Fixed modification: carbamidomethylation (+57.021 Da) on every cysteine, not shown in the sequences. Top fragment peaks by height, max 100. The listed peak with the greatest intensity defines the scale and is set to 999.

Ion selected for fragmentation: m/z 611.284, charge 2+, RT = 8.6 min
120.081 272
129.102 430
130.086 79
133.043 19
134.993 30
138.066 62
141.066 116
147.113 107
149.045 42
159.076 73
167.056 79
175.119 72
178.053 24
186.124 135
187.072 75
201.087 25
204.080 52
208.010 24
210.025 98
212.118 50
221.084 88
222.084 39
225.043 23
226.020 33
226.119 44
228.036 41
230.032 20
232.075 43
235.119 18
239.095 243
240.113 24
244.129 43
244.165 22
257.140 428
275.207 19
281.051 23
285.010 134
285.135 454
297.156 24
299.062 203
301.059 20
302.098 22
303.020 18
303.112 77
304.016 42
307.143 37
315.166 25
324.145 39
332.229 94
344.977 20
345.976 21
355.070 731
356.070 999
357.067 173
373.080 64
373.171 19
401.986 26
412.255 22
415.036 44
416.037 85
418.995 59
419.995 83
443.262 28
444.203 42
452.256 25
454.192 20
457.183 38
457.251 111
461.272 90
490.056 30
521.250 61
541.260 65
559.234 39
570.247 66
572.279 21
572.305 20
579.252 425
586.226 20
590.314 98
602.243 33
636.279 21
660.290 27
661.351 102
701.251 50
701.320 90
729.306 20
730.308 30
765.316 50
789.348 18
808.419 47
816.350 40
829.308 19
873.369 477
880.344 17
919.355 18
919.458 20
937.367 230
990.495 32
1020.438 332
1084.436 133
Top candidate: CAALQHPHCK, probability 60%; something unlisted, probability 40%
Identified fragments: y1-H2O = 129.102, y1-NH3 = 130.086, a1 = 133.043, y1 = 147.113, a2 = 204.080, b2 = 232.075, b3 = 303.112, y2 = 307.143, y3 = 444.203, y4 = 541.260, y6-NH3 = 789.348, y7 = 919.458, y8 = 990.495

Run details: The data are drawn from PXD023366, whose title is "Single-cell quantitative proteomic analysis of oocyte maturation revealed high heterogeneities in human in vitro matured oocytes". Sample origin: Homo sapiens. Single-cell label-free proteomics compared human oocytes at the germinal vesicle (immature) stage with metaphase II oocytes matured in vitro or in vivo, to describe protein changes during maturation and heterogeneity of in vitro matured oocytes. Several oocytes were often taken from the same donor. The digestion used trypsin. MS2 spectra: HCD, acquired on Q Exactive HF.